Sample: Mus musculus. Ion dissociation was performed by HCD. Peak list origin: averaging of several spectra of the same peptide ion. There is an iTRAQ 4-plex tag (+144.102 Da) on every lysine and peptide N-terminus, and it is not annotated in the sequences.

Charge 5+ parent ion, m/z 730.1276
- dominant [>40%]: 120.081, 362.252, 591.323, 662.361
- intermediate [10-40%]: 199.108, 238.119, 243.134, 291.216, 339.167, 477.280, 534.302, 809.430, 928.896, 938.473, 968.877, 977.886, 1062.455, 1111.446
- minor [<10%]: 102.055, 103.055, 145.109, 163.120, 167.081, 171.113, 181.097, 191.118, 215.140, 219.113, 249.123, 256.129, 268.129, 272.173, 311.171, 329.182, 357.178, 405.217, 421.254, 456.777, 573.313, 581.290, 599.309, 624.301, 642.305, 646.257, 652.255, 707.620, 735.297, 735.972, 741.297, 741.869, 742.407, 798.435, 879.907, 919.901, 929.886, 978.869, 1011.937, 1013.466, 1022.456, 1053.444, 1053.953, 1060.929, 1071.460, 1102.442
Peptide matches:
1) HRS[+79.9663]NSFS[+79.9663]DEREFSAPSTPTGTLEFAGGDAK (doubtful)
2) HRS[+79.9663]NS[+79.9663]FSDEREFSAPSTPTGTLEFAGGDAK (doubtful)
3) HRS[+79.9663]NSFSDEREFS[+79.9663]APSTPTGTLEFAGGDAK (doubtful)
4) HRSNS[+79.9663]FS[+79.9663]DEREFSAPSTPTGTLEFAGGDAK (doubtful)
Same sequence; the site is what is uncertain.
Marked peaks under the best match:
102.055 → imm. E
120.081 → imm. F
145.109 → tag ion
171.113 → internal TP-CO
181.097 → internal TP-H2O
191.118 → internal FA-CO
199.108 → internal TP
215.140 → internal TL
219.113 → internal FA
238.119 → internal SAP-H2O
243.134 → internal LE
256.129 → internal SAP
291.216 → y1
311.171 → b4-H3PO4++
357.178 → internal APST
362.252 → y2
405.217 → y7++
477.280 → y3
534.302 → y4
573.313 → y5-H2O
591.323 → y5
599.309 → internal PTGTLE
652.255 → b14+++
662.361 → y6
809.430 → y7
928.896 → b14-H3PO4++
938.473 → y8
968.877 → b14-H2O++
977.886 → b14++
1060.929 → b16-H2O++
1071.460 → b17-H3PO4++
1111.446 → b17-H2O++